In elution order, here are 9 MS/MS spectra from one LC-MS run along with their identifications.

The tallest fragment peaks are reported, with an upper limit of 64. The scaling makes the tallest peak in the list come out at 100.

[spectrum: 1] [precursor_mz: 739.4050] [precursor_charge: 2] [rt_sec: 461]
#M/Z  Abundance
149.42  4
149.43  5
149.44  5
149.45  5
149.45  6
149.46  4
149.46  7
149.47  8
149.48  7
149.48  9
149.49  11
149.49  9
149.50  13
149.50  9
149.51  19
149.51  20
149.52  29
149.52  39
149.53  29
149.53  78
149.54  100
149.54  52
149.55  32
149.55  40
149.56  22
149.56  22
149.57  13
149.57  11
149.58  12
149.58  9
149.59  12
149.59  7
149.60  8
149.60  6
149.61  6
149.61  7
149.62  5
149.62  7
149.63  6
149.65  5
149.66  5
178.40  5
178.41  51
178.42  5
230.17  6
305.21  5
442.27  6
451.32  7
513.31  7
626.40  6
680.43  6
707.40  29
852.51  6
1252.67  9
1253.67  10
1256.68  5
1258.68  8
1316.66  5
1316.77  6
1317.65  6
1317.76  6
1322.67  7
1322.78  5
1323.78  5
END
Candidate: (+304.21)-SM(+15.99)VC(+57.02)TQK(+304.21)
Reliability: 90%
Alternative assignments: none
Monoisotopic mass: 1476.7926 Da
Explained intensity: 5%
Neutral mass: 1476.795 Da
Peaks accounted for: precursor-CH4SO²⁺ (707.40); y1 (451.32); y3 (680.43); cleaved tag (305.21)

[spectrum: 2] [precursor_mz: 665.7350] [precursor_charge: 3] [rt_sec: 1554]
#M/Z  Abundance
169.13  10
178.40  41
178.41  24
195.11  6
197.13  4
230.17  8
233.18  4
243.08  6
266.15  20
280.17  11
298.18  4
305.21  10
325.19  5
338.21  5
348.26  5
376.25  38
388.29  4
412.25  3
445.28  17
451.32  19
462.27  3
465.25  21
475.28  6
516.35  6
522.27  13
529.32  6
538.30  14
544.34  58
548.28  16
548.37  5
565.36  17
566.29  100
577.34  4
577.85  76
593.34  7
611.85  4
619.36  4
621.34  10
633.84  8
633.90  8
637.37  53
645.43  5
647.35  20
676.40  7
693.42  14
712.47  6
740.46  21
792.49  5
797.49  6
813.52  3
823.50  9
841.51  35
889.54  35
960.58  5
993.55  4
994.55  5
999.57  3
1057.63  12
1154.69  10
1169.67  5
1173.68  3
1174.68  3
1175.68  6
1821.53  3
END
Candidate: (+304.21)-APAPVTPPAPVQNK(+304.21)
Reliability: 99%
Alternative assignments: none
Monoisotopic mass: 1994.1810 Da
Explained intensity: 52%
Neutral mass: 1994.183 Da
Peaks accounted for: y8²⁺ (577.85); b3 (544.34); b1 (376.25); y5 (889.54); b6 (841.51); b5 (740.46); int PAP (266.15); y1 (451.32); y5²⁺ (445.28); y2 (565.36); y3 (693.42); y7 (1057.63); int PVT-H2O (280.17); int PV-CO (169.13); cleaved tag (305.21); y8 (1154.69); b6-H2O (823.50); y3-NH3 (676.40); int PP (195.11); a5 (712.47); y7²⁺ (529.32); a3 (516.35); y6 (960.58); int PVQ (325.19); y4 (792.49); a1 (348.26); int PV (197.13); int PVT (298.18); a6 (813.52); int PPAPV (462.27)

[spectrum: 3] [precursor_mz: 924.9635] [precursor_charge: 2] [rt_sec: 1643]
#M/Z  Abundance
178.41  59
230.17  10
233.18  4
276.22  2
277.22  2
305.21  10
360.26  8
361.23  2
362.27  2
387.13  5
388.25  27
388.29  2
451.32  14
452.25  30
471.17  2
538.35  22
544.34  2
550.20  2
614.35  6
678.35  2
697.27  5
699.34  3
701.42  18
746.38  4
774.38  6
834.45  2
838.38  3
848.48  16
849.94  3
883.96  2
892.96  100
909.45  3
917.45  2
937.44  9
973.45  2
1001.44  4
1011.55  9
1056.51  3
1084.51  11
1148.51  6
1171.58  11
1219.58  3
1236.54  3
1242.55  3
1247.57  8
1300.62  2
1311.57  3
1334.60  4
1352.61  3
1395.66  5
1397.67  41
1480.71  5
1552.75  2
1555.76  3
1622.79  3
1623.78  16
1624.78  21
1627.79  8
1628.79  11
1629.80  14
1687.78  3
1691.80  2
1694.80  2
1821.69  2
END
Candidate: (+304.21)-M(+15.99)PEC(+57.02)YFYSK(+304.21)
Reliability: 99%
Alternative assignments: none
Monoisotopic mass: 1847.9083 Da
Explained intensity: 59%
Neutral mass: 1847.912 Da
Peaks accounted for: precursor-CH4SO²⁺ (892.96); y8 (1397.67); b1 (452.25); y2 (538.35); y3 (701.42); y4 (848.48); y1 (451.32); b6-CH4SO (1084.51); y6 (1171.58); cleaved tag (305.21); y5 (1011.55); b5-CH4SO (937.44); b7-CH4SO (1247.57); b6 (1148.51); b4-CH4SO (774.38); b3-CH4SO (614.35); int PEC(+57.02) (387.13); int PEC(+57.02)YF (697.27); b8-CH4SO (1334.60); b5 (1001.44); b7 (1311.57); b4 (838.38); y8²⁺ (699.34); b3 (678.35); int PEC(+57.02)Y (550.20); int C(+57.02)YF (471.17); y7 (1300.62); a5 (973.45)

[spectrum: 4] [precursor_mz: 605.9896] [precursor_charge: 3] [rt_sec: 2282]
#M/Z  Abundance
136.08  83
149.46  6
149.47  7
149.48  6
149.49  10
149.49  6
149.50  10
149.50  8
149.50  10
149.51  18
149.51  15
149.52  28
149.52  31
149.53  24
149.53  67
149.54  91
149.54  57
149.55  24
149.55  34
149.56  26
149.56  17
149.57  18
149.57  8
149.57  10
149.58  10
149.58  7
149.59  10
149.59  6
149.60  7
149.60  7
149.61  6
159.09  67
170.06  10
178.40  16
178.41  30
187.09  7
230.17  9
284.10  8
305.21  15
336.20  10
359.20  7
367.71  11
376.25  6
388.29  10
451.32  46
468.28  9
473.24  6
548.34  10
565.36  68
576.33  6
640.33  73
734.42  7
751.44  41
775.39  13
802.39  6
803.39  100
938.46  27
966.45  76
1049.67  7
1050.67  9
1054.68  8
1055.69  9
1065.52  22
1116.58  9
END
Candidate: (+304.21)-YGDYYVWNK(+304.21)
Reliability: 99%
Alternative assignments: none
Monoisotopic mass: 1814.9489 Da
Explained intensity: 47%
Neutral mass: 1814.947 Da
Peaks accounted for: b4 (803.39); Imm-Y (136.08); b5 (966.45); b3 (640.33); y2 (565.36); Imm-W (159.09); y1 (451.32); y3 (751.44); a5 (938.46); b6 (1065.52); cleaved tag (305.21); a4 (775.39); y3-NH3²⁺ (367.71); y2-NH3 (548.34); b1 (468.28); y3-NH3 (734.42)

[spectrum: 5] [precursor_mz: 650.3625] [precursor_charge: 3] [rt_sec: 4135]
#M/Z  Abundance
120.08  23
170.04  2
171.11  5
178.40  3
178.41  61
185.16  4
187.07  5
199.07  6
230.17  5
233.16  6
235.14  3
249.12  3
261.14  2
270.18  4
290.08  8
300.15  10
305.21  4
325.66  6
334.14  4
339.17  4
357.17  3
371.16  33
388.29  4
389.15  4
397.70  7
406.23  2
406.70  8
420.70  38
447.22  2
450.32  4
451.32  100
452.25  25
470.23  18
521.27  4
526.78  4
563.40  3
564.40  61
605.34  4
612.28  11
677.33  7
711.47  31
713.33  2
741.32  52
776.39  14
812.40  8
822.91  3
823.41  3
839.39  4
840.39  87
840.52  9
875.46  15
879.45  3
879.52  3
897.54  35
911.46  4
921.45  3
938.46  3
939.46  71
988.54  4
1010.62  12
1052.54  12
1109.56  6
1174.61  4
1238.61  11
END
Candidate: (+304.21)-M(+15.99)C(+57.02)EVVLGEFLK(+304.21)
Reliability: 99%
Alternative assignments: none
Monoisotopic mass: 1948.0659 Da
Explained intensity: 72%
Neutral mass: 1948.066 Da
Peaks accounted for: y1 (451.32); b4 (840.39); b5 (939.46); y2 (564.40); b3 (741.32); y5 (897.54); y3 (711.47); b1 (452.25); Imm-F (120.08); b5-CH4SO (875.46); b4-CH4SO (776.39); y6 (1010.62); b6 (1052.54); b2 (612.28); b8 (1238.61); int LGE (300.15); y4 (840.52); int C(+57.02)E (290.08); a4 (812.40); b3-CH4SO (677.33); b7 (1109.56); int LG (171.11); int GE (187.07); int GEF (334.14); b6-CH4SO (988.54); a5 (911.46); int VLG (270.18); b8-CH4SO (1174.61); cleaved tag (305.21); int C(+57.02)EV (389.15); b5-H2O (921.45); y5-H2O (879.52); int LGEF (447.22); a3 (713.33)

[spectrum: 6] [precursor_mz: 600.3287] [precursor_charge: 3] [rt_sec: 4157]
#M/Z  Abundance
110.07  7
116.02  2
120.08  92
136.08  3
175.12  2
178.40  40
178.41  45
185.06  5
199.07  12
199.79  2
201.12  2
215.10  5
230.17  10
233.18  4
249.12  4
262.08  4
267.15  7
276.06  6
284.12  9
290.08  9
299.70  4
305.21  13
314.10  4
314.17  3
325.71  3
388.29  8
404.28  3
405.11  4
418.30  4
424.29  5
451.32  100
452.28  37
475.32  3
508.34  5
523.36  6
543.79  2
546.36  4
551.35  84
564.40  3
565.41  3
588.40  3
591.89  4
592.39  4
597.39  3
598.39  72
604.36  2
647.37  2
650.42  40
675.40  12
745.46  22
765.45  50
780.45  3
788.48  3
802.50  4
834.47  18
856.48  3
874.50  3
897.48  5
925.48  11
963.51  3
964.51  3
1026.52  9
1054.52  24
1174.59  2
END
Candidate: (+304.21)-FVVDC(+57.02)EFFK(+304.21)
Reliability: 99%
Alternative assignments: none
Monoisotopic mass: 1797.9621 Da
Explained intensity: 70%
Neutral mass: 1797.964 Da
Peaks accounted for: y1 (451.32); Imm-F (120.08); b2 (551.35); y2 (598.39); b4 (765.45); b3 (650.42); b1 (452.28); b6 (1054.52); y3 (745.46); cleaved tag (305.21); b5 (925.48); a6 (1026.52); int C(+57.02)E (290.08); a2 (523.36); int DC(+57.02) (276.06); a1 (424.29); a5 (897.48); int VD (215.10); y2²⁺ (299.70); int DC(+57.02)E (405.11); int C(+57.02)E-CO (262.08); y4 (874.50); y4-H2O (856.48); int VVD (314.17)

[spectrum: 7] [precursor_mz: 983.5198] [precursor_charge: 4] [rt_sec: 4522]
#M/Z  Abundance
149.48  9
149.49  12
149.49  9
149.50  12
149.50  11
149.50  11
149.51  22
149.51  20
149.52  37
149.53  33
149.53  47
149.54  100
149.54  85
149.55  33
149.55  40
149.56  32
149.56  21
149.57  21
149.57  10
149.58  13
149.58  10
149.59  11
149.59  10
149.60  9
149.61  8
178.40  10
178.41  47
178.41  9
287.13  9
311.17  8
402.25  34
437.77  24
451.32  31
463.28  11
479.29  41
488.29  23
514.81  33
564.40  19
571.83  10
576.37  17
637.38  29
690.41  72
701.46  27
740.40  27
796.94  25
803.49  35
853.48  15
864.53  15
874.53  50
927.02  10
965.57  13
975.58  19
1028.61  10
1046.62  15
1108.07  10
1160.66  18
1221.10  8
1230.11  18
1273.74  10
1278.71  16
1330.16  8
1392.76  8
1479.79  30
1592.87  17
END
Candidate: (+304.21)-GTINLATANITVEDSC(+57.02)NFIISNGGAQTYHLK(+304.21)
Reliability: 99%
Alternative assignments: none
Monoisotopic mass: 3930.0442 Da
Explained intensity: 36%
Neutral mass: 3930.050 Da
Peaks accounted for: b4 (690.41); b6 (874.53); b5 (803.49); y1 (451.32); y11 (1479.79); y3 (701.46); y11²⁺ (740.40); y12²⁺ (796.94); y2 (564.40); b7 (975.58); b9 (1160.66); b3 (576.37); y12 (1592.87); y9 (1278.71); y13²⁺ (853.48); b8 (1046.62); y4 (864.53); y5 (965.57); b2 (463.28); y14²⁺ (927.02); b8-H2O (1028.61); b10 (1273.74); int TAN (287.13); y10 (1392.76); y19-NH3²⁺ (1221.10)

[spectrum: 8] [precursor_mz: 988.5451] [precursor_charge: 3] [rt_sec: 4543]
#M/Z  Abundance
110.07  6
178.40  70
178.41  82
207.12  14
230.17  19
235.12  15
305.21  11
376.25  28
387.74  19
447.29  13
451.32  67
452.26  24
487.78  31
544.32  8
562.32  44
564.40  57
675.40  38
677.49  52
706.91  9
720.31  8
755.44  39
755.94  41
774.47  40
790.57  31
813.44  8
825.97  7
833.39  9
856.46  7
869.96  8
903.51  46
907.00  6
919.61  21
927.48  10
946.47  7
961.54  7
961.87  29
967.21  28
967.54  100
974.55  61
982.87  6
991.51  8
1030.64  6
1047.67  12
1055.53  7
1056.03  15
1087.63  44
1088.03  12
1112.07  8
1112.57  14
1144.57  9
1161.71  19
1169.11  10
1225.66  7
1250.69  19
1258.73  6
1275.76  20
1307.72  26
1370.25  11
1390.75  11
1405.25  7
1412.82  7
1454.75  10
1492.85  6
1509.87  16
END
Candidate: (+304.21)-AADLVEALYGM(+15.99)PHNNQEIILK(+304.21)
Reliability: 99%
Alternative assignments: none
Monoisotopic mass: 2962.6083 Da
Explained intensity: 61%
Neutral mass: 2962.613 Da
Peaks accounted for: y1 (451.32); b7 (974.55); y2 (564.40); y3 (677.49); b6 (903.51); b8 (1087.63); b3 (562.32); y10²⁺ isotope (755.94); b5 (774.47); y10²⁺ (755.44); b4 (675.40); y4 (790.57); b1 (376.25); precursor-CH4SO³⁺ (967.21); b10 (1307.72); y5 (919.61); y8 (1275.76); b9 (1250.69); y7 (1161.71); y10 (1509.87); int PH (235.12); int PH-CO (207.12); b2 (447.29); y6 (1047.67); cleaved tag (305.21); b11-CH4SO (1390.75); b11 (1454.75); y9²⁺ (706.91); int PHNNQE (720.31); y9 (1412.82); y8-NH3 (1258.73); y6-NH3 (1030.64); Imm-H (110.07); precursor-NH3³⁺ (982.87); y10-NH3 (1492.85)

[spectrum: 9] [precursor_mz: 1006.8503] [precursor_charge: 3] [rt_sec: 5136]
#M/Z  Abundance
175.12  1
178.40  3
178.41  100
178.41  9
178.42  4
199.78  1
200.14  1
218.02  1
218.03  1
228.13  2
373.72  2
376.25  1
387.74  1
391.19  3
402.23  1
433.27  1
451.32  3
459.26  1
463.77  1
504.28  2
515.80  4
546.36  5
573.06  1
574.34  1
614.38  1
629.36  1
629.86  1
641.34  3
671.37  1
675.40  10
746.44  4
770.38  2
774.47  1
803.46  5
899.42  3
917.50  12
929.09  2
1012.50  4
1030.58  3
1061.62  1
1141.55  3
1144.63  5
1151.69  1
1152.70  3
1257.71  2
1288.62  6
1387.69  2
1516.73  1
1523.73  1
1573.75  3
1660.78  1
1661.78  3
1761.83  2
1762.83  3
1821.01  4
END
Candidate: (+304.21)-AGIEAGNINITSGEVFEIEEHISER
Reliability: 99%
Alternative assignments: none
Monoisotopic mass: 3017.5266 Da
Explained intensity: 35%
Neutral mass: 3017.529 Da
Peaks accounted for: b7 (917.50); b4 (675.40); y10 (1288.62); b3 (546.36); b6 (803.46); b9 (1144.63); y8 (1012.50); b5 (746.44); y9 (1141.55); y5 (641.34); y15 isotope (1762.83); b8 (1030.58); y7 (899.42); y3 (391.19); y13 (1573.75); y6 (770.38); y11 (1387.69); b10 (1257.71); y15 (1761.83); y4 (504.28); y1 (175.12); b1 (376.25); b2 (433.27); y12 (1516.73); y14 (1660.78)

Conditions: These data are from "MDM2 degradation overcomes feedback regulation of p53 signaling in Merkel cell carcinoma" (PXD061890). Taxonomy: Homo sapiens. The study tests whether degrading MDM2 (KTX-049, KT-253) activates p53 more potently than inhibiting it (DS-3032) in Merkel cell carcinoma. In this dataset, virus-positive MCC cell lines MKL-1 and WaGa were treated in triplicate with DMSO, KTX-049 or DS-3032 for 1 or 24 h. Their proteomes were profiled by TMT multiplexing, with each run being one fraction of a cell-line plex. Enzyme used for proteolysis: trypsin. Acquisition: HCD on Orbitrap Fusion Lumos.